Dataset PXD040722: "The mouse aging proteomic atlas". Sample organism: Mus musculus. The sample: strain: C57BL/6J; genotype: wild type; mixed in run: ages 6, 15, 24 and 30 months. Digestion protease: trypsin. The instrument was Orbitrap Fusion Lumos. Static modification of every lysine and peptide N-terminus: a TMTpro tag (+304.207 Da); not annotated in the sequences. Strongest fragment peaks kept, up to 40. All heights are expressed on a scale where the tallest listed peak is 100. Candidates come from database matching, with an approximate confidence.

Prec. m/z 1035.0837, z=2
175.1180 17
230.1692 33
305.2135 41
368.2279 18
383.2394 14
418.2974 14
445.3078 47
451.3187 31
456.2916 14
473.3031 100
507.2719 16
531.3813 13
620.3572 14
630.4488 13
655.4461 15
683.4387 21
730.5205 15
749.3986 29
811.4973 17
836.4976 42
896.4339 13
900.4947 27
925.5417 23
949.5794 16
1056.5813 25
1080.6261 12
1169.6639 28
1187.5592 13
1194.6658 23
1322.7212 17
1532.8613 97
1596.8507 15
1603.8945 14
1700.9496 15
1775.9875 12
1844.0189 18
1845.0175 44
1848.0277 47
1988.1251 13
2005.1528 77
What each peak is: [(175.1180, "y1+"), (456.2916, "y4+"), (900.4947, "y8+"), (1596.8507, "y14+"), (473.3031, "b2+"), (683.4387, "b4+"), (811.4973, "b5+"), (925.5417, "b6+"), (1056.5813, "b7+"), (1169.6639, "b8+"), (368.2279, "y3-NH3+"), (836.4976, "y8-CH4SO+"), (949.5794, "y9-CH4SO+"), (1080.6261, "y10-CH4SO+"), (1194.6658, "y11-CH4SO+"), (1322.7212, "y12-CH4SO+"), (1532.8613, "y14-CH4SO+"), (1603.8945, "y15-CH4SO+"), (445.3078, "a2+"), (655.4461, "a4+"), (305.2135, "tag ion")]
Rank 1: PAPLQNMLPSLM(ox)APLR [medium] or PAPLQNMLP(ox)SLMAPLR [very low]
The site of the modification is ambiguous.
Taxon: Mus musculus; Neutral mass: 2068.153 Da